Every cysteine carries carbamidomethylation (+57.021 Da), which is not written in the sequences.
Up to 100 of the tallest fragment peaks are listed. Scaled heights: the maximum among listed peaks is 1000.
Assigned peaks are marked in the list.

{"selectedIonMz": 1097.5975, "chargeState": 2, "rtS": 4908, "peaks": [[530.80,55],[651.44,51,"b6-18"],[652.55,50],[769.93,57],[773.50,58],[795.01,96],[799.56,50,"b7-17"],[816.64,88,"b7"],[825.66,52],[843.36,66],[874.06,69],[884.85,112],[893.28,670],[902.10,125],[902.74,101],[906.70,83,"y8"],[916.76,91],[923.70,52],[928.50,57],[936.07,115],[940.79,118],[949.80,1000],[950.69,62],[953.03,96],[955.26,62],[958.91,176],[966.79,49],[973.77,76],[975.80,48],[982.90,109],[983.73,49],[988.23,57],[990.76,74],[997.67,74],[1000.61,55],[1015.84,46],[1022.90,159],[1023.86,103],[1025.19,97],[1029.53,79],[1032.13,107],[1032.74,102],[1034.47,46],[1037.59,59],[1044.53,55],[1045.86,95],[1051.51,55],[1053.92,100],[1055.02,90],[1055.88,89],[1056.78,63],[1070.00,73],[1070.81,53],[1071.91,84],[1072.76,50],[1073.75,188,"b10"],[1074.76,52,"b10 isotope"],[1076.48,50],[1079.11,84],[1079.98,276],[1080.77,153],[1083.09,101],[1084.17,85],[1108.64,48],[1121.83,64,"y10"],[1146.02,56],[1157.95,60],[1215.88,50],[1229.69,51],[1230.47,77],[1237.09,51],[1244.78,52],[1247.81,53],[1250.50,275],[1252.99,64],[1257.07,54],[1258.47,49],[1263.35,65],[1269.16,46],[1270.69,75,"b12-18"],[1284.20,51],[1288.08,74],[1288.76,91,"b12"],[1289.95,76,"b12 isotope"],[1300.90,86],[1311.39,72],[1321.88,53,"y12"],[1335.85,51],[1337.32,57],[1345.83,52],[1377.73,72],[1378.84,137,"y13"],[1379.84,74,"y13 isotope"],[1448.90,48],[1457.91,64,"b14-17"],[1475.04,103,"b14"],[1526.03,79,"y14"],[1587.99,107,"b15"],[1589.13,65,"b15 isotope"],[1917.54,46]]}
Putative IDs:
#1 ELIQNAFGSLSQSVLNTIFL: 0.80
#2 anything else: 0.20

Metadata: The sample analysed here came from Bacillus subtilis subsp. subtilis str. 168. Recorded for this sample: strain: 168 trp+; material: cells (intracellular proteins); extract: Lys-C digest; method: LTQ Orbitrap Elite, CID. Precursor fragmentation: CID. Fragments were measured at unit resolution, so match them within 0.5 m/z.